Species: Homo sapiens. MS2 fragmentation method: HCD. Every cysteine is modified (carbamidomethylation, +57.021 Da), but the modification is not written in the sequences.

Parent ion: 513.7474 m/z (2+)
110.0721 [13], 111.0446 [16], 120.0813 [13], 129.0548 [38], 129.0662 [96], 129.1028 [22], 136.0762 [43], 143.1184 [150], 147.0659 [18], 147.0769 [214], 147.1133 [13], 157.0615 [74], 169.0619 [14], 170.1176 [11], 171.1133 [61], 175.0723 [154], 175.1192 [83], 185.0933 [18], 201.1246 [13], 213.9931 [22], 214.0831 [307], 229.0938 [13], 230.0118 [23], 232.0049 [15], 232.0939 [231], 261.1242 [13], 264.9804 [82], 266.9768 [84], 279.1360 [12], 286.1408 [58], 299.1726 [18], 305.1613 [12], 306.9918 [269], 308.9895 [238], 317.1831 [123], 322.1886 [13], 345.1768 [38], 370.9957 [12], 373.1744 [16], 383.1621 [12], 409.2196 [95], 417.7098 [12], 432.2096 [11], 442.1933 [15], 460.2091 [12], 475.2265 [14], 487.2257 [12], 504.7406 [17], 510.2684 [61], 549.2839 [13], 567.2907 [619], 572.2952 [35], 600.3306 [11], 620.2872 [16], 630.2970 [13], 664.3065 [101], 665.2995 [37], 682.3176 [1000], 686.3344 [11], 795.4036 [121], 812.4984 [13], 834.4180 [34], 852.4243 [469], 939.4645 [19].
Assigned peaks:
y1 +R 175.12
y2 +F 322.19
y3 +S 409.22
y4 +T 510.27
y5 +G 567.29
y6 +D 682.32
y7 +L 795.40
y8 +G 852.42
y9 +S 939.46
b2 +SS 175.07
b3 +G 232.09
b4 +L 345.18
b5 +D 460.21
y2-NH3 305.16
y5-H2O 549.28
y6-H2O 664.31
y8-H2O 834.42
y8-H2O(2+) 417.71
b2-H2O 157.06
b3-H2O 214.08
b5-H2O 442.19
a2 147.08
a4 317.18
a5 432.21
p-H2O(2+) 504.74
int GL-CO 143.12
int GL 171.11
int GLD 286.14
int SGLD 373.17
F immonium 120.08
Peptide candidates:
* SSGLDGTSFR, firm
Modifications: none
Molecular formula: C42H67N13O17
Calculated mass: 1025.4778 Da
Matched intensity: 76%
Backbone bonds with an ion: 9 of 9
From protein: E3 ubiquitin-protein ligase Arkadia (RNF111, Q6ZNA4)
Observed mass: 1025.480 Da